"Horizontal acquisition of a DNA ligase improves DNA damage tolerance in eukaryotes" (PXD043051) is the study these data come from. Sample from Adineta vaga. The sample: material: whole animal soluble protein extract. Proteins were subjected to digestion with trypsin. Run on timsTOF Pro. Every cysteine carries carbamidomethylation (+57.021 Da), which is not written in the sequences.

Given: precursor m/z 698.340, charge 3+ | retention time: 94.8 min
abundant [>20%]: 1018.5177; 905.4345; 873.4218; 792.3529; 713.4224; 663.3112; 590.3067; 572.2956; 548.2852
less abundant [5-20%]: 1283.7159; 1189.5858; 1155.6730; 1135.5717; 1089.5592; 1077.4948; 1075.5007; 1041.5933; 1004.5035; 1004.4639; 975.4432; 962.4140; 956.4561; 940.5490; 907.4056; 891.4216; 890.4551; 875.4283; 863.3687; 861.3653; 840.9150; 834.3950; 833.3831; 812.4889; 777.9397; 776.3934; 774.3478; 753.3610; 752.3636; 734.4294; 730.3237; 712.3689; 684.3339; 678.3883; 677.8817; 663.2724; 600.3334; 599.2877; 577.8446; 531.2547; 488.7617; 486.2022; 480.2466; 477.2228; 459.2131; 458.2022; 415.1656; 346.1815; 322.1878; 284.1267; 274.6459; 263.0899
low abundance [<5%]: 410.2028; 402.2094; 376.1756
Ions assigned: {"263.0899": "internal MM", "274.6459": "y(4) 2+", "284.1267": "internal PAD", "322.1878": "y(2)", "346.1815": "b(3)", "376.1756": "internal LMM", "415.1656": "internal PADM", "459.2131": "b(4)-H2O", "477.2228": "b(4)", "486.2022": "internal PADMA", "531.2547": "y(4)-NH3", "548.2852": "y(4)", "572.2956": "b(5)-H2O", "590.3067": "b(5)", "599.2877": "internal PADMAL", "663.3112": "y(5)", "752.3636": "y(13) 2+", "774.3478": "y(6)-H2O", "792.3529": "y(6)", "873.4218": "b(8)", "905.4345": "y(7)", "1004.4639": "b(9)", "1018.5177": "y(8)", "1075.5007": "b(10)", "1089.5592": "y(9)"}
Leading candidate: TLMMLPADMALIEDPEFR (confidence 0.99)
Calculated monoisotopic mass: 2092.0043 Da
Explained intensity: 64%
Residues the ladder does not order: T1-M3, P6-D8, P15-E16, F17-R18